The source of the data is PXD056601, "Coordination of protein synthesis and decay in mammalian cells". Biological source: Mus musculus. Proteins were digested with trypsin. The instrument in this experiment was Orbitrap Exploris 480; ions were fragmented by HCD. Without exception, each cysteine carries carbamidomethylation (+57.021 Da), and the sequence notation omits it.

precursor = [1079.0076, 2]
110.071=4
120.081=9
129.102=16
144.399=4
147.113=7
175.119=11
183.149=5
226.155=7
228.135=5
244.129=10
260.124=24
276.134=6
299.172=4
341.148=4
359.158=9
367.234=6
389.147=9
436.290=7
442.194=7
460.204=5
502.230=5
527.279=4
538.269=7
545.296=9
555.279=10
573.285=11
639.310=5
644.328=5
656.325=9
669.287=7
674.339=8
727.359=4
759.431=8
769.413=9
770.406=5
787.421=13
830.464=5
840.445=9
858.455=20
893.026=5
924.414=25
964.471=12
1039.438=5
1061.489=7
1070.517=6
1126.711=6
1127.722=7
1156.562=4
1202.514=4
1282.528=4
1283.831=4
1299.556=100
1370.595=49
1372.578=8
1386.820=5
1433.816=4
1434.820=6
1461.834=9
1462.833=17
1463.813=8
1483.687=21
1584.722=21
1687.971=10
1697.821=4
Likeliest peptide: KDDTLTLAPYDACWNAFR, 0.99
Formula: C96H141N25O30S
Share of listed intensity explained: 60%
Bonds covered: 11 of 17
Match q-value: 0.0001
Protein: Translation initiation factor eIF2B subunit gamma (Eif2b3, B1AUN2)
Location: 269-286
Observed mass: 2156.001 Da
Order not fixed by the main ion series: K1-D2, A12-F17
Identified fragments:
m/z 1299.56: y10
m/z 1370.60: y11
m/z 924.41: y7
m/z 1584.72: y13
m/z 1483.69: y12
m/z 858.46: b8
m/z 787.42: b7
m/z 573.29: b5
m/z 175.12: y1
m/z 555.28: b5-H2O
m/z 244.13: b2
m/z 359.16: b3
m/z 840.45: b8-H2O
m/z 656.33: b6-H2O
m/z 769.41: b7-H2O
m/z 120.08: immonium F
m/z 545.30: a5
m/z 674.34: b6
m/z 442.19: b4-H2O
m/z 770.41: b7-NH3
m/z 460.20: b4
m/z 1039.44: y8
m/z 830.46: a8
m/z 1202.51: y9
m/z 1282.53: y10-NH3
m/z 341.15: b3-H2O
m/z 1697.82: y14